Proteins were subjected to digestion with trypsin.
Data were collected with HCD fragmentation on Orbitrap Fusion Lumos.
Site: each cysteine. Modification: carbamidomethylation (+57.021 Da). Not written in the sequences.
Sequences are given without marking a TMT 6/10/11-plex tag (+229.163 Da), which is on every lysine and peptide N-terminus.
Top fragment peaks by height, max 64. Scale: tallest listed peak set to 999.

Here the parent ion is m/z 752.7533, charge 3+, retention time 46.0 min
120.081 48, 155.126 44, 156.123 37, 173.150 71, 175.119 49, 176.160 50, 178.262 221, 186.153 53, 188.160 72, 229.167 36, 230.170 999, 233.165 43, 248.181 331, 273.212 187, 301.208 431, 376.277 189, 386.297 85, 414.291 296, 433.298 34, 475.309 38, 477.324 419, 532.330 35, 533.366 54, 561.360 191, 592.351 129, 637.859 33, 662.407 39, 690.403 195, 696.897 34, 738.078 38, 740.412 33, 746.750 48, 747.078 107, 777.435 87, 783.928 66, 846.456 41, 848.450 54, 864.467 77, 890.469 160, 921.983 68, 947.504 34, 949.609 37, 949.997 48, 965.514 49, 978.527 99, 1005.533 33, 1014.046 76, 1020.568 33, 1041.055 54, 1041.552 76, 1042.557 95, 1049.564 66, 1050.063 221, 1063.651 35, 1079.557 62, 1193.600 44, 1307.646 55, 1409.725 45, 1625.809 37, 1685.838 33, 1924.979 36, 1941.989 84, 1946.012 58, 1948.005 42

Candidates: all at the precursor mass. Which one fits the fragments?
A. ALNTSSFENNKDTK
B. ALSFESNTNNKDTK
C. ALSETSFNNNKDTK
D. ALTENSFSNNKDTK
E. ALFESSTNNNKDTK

E fits best.

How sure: 0.99
Labelled peaks:
mz,ion
120.08,Imm-F
230.17,tag ion
273.21,a1
301.21,b1
376.28,y1
386.30,a2
414.29,b2
475.31,y4^2+
477.32,y2
532.33,y5^2+
533.37,a3
561.36,b3
592.35,y3
637.86,y7-NH3^2+
662.41,a4
690.40,b4
696.90,y8^2+
740.41,y9^2+
746.75,p-H2O^3+
747.08,p-NH3^3+
777.44,b5
783.93,y10^2+
846.46,b6-H2O
848.45,y11^2+
864.47,b6
890.47,b12^2+
921.98,y12^2+
947.50,b7-H2O
949.61,y4
965.51,b7
978.53,y13^2+
1063.65,y5
1079.56,b8
1193.60,b9
1307.65,b10